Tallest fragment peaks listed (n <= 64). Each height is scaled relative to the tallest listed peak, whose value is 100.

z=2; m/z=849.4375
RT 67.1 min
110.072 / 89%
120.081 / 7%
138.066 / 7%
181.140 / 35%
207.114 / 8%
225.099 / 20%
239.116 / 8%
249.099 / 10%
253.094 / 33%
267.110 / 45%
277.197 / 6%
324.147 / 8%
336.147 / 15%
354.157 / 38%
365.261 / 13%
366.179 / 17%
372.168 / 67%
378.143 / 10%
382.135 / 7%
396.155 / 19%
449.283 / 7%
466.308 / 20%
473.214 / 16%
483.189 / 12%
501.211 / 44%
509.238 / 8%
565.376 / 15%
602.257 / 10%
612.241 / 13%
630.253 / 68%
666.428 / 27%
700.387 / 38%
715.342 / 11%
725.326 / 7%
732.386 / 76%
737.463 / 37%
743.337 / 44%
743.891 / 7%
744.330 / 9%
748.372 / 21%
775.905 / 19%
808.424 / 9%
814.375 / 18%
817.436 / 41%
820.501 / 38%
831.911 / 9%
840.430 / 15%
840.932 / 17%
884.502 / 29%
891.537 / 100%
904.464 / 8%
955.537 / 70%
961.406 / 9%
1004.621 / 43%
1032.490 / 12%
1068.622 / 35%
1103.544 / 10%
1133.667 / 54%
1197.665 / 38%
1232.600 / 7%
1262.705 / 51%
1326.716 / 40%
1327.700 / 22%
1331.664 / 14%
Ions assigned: 110.072: imm. H, 120.081: imm. F, 181.140: y1, 207.114: a2, 225.099: internal-SH, 239.116: internal-HE-CO, 249.099: internal-HE-H2O, 267.110: internal-HE, 277.197: y2-NH3, 354.157: b3-H2O, 365.261: y3, 372.168: b3, 378.143: internal-HEE-H2O, 396.155: internal-HEE, 449.283: y4-NH3, 466.308: y4, 473.214: a4, 483.189: internal-SHEE, 501.211: b4, 509.238: internal-HEEI, 565.376: y5, 602.257: a5, 612.241: b5-H2O, 630.253: b5, 666.428: y6, 700.387: y13-CH4SO²⁺, 715.342: a6, 725.326: b6-H2O, 732.386: y13²⁺, 737.463: y7, 743.337: b6, 775.905: y14²⁺, 814.375: b7, 817.436: p-CH4SO²⁺, 820.501: y8-CH4SO, 840.430: p-H2O²⁺, 840.932: p-NH3²⁺, 884.502: y8, 891.537: y9-CH4SO, 955.537: y9, 961.406: b8, 1004.621: y10-CH4SO, 1068.622: y10, 1133.667: y11-CH4SO, 1197.665: y11, 1262.705: y12-CH4SO, 1326.716: y12
Rank 1: FSHEEIAM[Oxidation]ATVTALR[Label:13C(6)] (0.99)
Formula: C67[13C]6H118N20O24S; Calculated mass: 1696.8550 Da; Precursor mass error: +3.2 ppm; Intensity explained: 87%; Backbone bonds with an ion: 13 of 14; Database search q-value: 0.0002; From protein: Fructose-bisphosphate aldolase A (ALDOA, P04075); Residues: 244-258; Species: Homo sapiens

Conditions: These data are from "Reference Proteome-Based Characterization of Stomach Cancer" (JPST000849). The sample was obtained from Homo sapiens. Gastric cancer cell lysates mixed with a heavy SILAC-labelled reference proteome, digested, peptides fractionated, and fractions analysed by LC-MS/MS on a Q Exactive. Conditions of this sample: strain: SNU-16; material: cells; health: stomach cancer; fraction: fraction 6. Enzymatic digestion was performed using trypsin. Acquisition details: instrument Q Exactive, fragmentation HCD.